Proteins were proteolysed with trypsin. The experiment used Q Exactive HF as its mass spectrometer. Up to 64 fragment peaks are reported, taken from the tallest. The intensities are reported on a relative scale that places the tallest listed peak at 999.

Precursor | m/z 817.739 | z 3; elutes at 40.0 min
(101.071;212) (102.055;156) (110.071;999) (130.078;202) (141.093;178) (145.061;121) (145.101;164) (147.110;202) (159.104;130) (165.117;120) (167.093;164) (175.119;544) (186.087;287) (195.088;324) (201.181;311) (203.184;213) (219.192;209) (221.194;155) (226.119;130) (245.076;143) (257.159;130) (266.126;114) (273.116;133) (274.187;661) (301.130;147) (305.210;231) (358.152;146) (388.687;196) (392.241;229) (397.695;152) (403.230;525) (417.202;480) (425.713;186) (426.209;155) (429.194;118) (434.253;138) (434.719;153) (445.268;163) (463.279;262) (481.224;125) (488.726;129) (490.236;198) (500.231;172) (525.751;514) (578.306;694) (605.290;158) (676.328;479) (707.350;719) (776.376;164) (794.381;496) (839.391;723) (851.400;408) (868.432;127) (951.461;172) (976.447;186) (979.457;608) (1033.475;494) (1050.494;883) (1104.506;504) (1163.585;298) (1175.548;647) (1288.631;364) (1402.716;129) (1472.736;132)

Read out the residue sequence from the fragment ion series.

Converting the precursor at m/z 817.739 (3+) to neutral mass gives 2450.195 Da.

y series read C-terminus first; origin at water plus a proton (19.018):
y1 175.119: +156.101 = R
y2 274.187: +99.068 = V
y3 403.230: +129.043 = E
y5 605.290: +202.060 = a gap that may be A + M, or D + S (this step gives no order)
y6 676.328: +71.038 = A
y7 839.391: +163.063 = Y
y8 976.447: +137.056 = H
y9 1033.475: +57.028 = G
y10 1104.506: +71.031 = A
y11 1175.548: +71.042 = A
y12 1288.631: +113.083 = L/I
y14 1472.736: +184.105 = a gap that may be A + L/I (this step gives no order)
Remainder from the last y ion to MH+: 978.47 = an unread stretch

b ladder (N-terminus first), start = proton (1.007):
b1 392.241: +391.234 = S with the terminal +304.21
b2 463.279: +71.038 = A
b3 578.306: +115.027 = D
b4 707.350: +129.044 = E
b5 794.381: +87.031 = S
b6 851.400: +57.019 = G
b7 979.457: +128.057 = Q
b8 1050.494: +71.037 = A
b9 1163.585: +113.091 = L/I

Result: [+304.2054]-SADESGQALLAAGHYA[202.060 Da]EVR, incomplete where a mass is shown. Any L could be I.

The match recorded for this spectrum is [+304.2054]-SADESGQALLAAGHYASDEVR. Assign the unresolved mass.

Gap 202.060 -> SD (202.059)
Calculated mass 2450.198 Da; observed 2450.195 Da.

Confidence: 0.99
Fragment matches: immonium Q (101.071), immonium E (102.055), immonium H (110.071), internal-SG (145.061), internal-GH-CO (167.093), y1 (175.119), internal-GQ (186.087), internal-GH (195.088), internal-DE (245.076), y2-NH3 (257.159), internal-AGH (266.126), internal-SGQ (273.116), y2 (274.187), internal-HY (301.130), cleaved tag (305.210), internal-GHY (358.152), b1 (392.241), y3 (403.230), b2-H2O (445.268), b2 (463.279), y8(2+) (488.726), b3 (578.306), y5 (605.290), y6 (676.328), b4 (707.350), b5-H2O (776.376), b5 (794.381), y7 (839.391), b6 (851.400), a7 (951.461), y8 (976.447), b7 (979.457), y9 (1033.475), b8 (1050.494), y10 (1104.506), b9 (1163.585), y11 (1175.548), y12 (1288.631), y14 (1472.736)